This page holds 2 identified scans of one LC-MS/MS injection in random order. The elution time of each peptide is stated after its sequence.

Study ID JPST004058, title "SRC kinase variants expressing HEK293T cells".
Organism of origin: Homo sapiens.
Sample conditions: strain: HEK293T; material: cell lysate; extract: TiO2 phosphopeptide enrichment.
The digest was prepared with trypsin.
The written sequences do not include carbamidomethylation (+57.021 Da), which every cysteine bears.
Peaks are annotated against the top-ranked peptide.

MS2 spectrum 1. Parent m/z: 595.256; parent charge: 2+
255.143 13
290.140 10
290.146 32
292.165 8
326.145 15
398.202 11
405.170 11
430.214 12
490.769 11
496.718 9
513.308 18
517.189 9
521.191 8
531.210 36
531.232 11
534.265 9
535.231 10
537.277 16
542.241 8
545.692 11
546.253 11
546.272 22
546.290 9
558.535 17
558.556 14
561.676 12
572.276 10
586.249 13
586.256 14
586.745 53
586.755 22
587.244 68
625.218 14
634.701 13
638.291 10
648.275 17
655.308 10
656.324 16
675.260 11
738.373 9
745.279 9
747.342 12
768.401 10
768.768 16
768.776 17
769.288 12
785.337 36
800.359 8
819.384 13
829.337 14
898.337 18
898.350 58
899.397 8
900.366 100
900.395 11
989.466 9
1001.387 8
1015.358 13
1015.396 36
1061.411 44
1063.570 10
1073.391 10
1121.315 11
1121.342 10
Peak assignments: y2 (290.15), y3 (405.17), y4 (542.24), y5 (655.31), y6 (898.35), y7 (1061.41), y7^2+ (531.21), b2 (292.17), b4 (648.28), b5 (785.34), b6 (900.37), b7 (1015.40), y5-17 (638.29), b3-18 (517.19), precursor-98^2+ (546.27), precursor-18^2+ (586.25), precursor-17^2+ (586.75), precursor-17^2+ isotope (587.24)
ID: KYY[+79.9663]LHDDR (99%)
RT (min): 13.5

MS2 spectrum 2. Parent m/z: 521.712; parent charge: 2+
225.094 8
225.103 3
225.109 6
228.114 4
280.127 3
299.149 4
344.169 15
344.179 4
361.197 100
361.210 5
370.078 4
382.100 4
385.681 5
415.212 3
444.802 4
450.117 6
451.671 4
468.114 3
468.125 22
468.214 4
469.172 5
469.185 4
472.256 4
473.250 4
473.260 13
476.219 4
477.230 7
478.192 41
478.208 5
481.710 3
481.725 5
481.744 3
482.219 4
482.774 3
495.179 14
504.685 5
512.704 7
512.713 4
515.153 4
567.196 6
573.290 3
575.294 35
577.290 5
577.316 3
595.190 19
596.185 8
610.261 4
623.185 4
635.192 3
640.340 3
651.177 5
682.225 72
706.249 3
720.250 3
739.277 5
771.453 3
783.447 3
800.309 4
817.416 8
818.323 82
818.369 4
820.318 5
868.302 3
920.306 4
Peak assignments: y2 (361.20), y3 (476.22), y4 (575.29), y5 (818.32), y6^2+ (478.19), b2 (225.10), b3 (468.13), b4 (567.20), b5 (682.23), b6 (868.30), y2-17 (344.17), y5-18 (800.31), y6-18^2+ (469.19), b3-18 (450.12), precursor-18^2+ (512.70), int(HY[+79.9663]VD) (595.19)
ID: SHY[+79.9663]VDWR (99%)
RT (min): 21.2